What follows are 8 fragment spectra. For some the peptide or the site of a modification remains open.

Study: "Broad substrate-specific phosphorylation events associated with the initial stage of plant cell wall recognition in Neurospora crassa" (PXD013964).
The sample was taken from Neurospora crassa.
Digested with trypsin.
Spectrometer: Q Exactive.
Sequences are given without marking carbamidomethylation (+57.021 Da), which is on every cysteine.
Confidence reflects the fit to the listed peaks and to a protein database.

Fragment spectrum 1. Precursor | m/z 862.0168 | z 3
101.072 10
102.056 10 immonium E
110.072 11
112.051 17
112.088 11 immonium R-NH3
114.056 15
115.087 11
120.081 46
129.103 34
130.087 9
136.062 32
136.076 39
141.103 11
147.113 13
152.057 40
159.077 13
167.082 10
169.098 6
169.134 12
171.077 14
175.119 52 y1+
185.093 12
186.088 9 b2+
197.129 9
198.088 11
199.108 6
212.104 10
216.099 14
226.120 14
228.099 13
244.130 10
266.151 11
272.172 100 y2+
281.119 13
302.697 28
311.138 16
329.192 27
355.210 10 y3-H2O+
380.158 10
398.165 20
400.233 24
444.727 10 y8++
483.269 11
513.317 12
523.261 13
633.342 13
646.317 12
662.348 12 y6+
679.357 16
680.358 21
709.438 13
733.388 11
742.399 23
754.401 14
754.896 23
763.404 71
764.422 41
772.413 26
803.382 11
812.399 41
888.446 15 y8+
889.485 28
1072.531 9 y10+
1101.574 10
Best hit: ANTSLDMASSTS[Phospho]PS[Phospho]PSPESTTTPR via the M+2 peak, doubtful or ANTS[Phospho]LDMASSTSPS[Phospho]PSPESTTTPR via the M+2 peak, doubtful or ANTS[Phospho]LDMASSTS[Phospho]PSPSPESTTTPR via the M+2 peak, doubtful or ANT[Phospho]SLDMASSTSPS[Phospho]PSPESTTTPR via the M+2 peak, doubtful
Same sequence; the site is what is uncertain.
Observed mass: 2583.029 Da (M+2 peak)

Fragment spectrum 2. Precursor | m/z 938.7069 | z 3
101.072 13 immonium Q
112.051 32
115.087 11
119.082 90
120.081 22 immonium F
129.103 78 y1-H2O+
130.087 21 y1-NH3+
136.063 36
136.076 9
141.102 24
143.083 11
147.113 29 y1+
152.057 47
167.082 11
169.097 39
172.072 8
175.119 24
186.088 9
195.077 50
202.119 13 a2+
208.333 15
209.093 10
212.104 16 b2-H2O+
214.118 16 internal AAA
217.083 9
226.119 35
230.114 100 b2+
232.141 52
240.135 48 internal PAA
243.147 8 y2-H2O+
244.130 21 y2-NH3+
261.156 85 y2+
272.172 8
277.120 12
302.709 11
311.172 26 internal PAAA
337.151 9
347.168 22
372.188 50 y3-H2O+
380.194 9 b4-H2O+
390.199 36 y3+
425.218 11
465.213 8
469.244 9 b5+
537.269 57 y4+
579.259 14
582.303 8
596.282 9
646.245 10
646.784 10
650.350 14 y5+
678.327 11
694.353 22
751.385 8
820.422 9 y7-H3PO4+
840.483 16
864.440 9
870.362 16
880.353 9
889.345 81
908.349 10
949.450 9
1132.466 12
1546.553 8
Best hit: TQPAAAN[Deamidated]GNVDDT[Phospho]TDSQES[Phospho]TLFENK, tentative or TQPAAANGNVDDTTDS[Phospho]QES[Phospho]TLFENK via the M+1 peak, doubtful or TQPAAANGNVDDTT[Phospho]DSQES[Phospho]TLFENK via the M+1 peak, doubtful or TQPAAANGN[Deamidated]VDDT[Phospho]TDSQES[Phospho]TLFENK, doubtful
Observed mass: 2813.099 Da

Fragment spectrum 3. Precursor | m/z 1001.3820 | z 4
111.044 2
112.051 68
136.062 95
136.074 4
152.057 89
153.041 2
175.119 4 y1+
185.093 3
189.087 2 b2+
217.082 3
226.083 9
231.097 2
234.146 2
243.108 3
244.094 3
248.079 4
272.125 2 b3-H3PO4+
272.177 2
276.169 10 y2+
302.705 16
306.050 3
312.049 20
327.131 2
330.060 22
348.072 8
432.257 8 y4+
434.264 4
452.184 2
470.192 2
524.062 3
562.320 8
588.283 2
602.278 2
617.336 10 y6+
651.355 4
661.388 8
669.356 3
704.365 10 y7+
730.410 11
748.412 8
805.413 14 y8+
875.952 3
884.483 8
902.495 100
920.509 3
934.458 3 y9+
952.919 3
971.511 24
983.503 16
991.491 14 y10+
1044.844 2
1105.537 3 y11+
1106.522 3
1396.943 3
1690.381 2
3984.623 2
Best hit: TST[Phospho]TDVDEDDDEDSDEENETTTENQNGETSGQGVTR via the M+2 peak, doubtful or TSTT[Phospho]DVDEDDDEDSDEENETTTENQNGETSGQGVTR via the M+2 peak, doubtful or TSTTDVDEDDDEDS[Phospho]DEENETTTENQNGETSGQGVTR via the M+2 peak, doubtful or TSTTDVDEDDDEDSDEENET[Phospho]TTENQNGETSGQGVTR via the M+2 peak, doubtful
Same sequence; the site is what is uncertain.
Observed mass: 4001.499 Da (M+2 peak)

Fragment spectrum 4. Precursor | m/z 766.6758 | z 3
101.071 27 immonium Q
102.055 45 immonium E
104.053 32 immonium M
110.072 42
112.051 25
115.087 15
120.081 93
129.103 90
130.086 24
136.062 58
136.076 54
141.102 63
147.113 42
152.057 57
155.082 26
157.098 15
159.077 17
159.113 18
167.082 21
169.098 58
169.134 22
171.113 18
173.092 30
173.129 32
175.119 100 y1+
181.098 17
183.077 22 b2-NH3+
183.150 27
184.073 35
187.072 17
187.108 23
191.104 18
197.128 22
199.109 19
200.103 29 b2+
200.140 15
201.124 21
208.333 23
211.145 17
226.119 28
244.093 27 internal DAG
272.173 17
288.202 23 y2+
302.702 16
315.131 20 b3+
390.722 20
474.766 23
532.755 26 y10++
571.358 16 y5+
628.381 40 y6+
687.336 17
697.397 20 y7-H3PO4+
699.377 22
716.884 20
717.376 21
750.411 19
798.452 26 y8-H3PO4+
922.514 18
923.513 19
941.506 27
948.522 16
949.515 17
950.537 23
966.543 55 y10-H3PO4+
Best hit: AQDAGDVSDMLEPATS[Phospho]GPSVLR via the M+2 peak, fairly confident
Mods: phosphorylation on S16; Monoisotopic mass: 2295.0090 Da; Matched intensity: 27%; From protein: Uncharacterized protein (NCU03083, Q7SDS7); Observed mass: 2297.006 Da (M+2 peak)

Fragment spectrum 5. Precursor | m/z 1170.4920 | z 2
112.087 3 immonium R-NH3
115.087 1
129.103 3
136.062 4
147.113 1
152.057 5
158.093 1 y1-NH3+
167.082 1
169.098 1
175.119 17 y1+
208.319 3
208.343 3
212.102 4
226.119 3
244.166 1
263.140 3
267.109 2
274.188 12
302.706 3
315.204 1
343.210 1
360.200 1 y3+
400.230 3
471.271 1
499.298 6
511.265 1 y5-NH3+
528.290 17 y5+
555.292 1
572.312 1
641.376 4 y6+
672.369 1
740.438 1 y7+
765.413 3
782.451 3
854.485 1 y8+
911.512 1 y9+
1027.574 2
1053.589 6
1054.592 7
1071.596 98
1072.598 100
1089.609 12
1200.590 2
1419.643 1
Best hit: SSGAST[Phospho]PNYGM[Oxidation]DYGNVLPAGQR via the M+2 peak, tentative or SSGAS[Phospho]TPNYGM[Oxidation]DYGNVLPAGQR via the M+2 peak, doubtful or S[Phospho]SGASTPNYGM[Oxidation]DYGNVLPAGQR via the M+2 peak, doubtful or SSGASTPNY[Phospho]GM[Oxidation]DYGNVLPAGQR via the M+2 peak, doubtful
Same sequence; the site is what is uncertain.
Observed mass: 2338.969 Da (M+2 peak)

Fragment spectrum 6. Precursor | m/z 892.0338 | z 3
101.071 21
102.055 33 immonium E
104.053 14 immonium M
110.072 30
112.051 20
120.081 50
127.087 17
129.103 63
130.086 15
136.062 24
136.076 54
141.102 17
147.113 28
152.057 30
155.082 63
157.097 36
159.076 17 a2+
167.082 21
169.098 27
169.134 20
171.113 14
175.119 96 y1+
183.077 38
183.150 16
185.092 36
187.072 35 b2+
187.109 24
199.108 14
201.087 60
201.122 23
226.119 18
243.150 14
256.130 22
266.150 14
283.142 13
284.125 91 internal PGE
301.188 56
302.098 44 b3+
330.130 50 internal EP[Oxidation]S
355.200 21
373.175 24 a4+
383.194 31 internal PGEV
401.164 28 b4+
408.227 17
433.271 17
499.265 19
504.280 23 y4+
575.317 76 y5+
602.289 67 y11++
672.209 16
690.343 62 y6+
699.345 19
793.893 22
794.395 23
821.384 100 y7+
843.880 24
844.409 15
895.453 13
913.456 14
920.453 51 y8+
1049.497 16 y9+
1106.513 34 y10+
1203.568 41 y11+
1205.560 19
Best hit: GEDVVDS[Phospho]DGEGEP[Oxidation]SPGEVMDASLER via the M+2 peak, leaning
Observed mass: 2673.080 Da (M+2 peak)

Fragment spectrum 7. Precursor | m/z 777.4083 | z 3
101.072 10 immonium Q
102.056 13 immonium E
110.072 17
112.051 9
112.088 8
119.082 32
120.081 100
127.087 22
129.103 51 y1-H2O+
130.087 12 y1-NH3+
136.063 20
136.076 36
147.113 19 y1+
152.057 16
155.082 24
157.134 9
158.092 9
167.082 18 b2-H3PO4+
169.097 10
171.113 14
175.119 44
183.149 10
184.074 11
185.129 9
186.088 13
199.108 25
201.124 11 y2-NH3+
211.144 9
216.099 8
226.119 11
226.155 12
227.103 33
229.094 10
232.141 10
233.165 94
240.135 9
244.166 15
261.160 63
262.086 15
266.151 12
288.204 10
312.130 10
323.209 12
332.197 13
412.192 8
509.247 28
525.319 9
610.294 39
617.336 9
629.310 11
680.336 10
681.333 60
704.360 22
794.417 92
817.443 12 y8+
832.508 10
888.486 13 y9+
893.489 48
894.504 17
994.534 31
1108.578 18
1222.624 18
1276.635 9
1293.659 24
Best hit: S[Phospho]PSPSPLQSPAVIVAAEEAAKAK via the M+2 peak, doubtful
Observed mass: 2329.203 Da (M+2 peak)

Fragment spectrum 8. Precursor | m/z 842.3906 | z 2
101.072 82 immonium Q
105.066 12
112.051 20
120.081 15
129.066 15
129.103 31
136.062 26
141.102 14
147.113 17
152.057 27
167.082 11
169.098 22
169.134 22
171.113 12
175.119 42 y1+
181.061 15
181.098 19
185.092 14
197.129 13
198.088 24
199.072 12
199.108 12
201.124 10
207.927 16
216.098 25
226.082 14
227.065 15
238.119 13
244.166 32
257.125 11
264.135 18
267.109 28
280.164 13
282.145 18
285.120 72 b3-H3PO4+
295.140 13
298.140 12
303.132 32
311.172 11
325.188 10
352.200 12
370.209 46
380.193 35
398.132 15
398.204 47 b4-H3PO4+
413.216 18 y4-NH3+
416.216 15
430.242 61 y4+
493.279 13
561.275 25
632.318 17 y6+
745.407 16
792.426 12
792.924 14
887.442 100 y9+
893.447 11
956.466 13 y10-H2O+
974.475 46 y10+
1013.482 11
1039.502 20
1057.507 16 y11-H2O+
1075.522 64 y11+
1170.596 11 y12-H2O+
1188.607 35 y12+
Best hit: SS[Phospho]QILTSPSAAMPSAR, tentative or S[Phospho]SQILTSPSAAMPSAR, tentative or SSQILT[Phospho]SPSAAMPSAR, doubtful
Same sequence; the site is what is uncertain.
From protein: DUF4045 domain-containing protein (NCU00219, Q7RXK8); Observed mass: 1682.767 Da